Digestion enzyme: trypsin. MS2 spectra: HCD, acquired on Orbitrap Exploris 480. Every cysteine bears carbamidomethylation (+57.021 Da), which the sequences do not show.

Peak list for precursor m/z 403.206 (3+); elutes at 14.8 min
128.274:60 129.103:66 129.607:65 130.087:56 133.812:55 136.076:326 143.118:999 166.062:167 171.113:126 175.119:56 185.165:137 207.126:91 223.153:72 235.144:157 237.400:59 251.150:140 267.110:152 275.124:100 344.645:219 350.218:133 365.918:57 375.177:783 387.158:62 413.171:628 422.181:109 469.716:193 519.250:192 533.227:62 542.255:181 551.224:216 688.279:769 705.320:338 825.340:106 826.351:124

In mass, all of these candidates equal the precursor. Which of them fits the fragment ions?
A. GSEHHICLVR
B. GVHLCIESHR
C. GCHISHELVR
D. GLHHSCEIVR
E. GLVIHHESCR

Candidate E. Looking at matched b and y ions, we get 1 for A, 1 for B, 1 for C, 3 for D and 10 for E.

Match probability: 99%
Fragment ions: {"y1": 175.12, "y3": 422.18, "y4": 551.22, "y5": 688.28, "y5^2": 344.65, "y6": 825.34, "y6^2": 413.17, "y7^2": 469.72, "y8^2": 519.25, "b2": 171.11, "y4-H2O^2": 267.11, "a2": 143.12, "internal IH-CO": 223.15, "internal IH": 251.15, "internal HH": 275.12, "internal VIH": 350.22}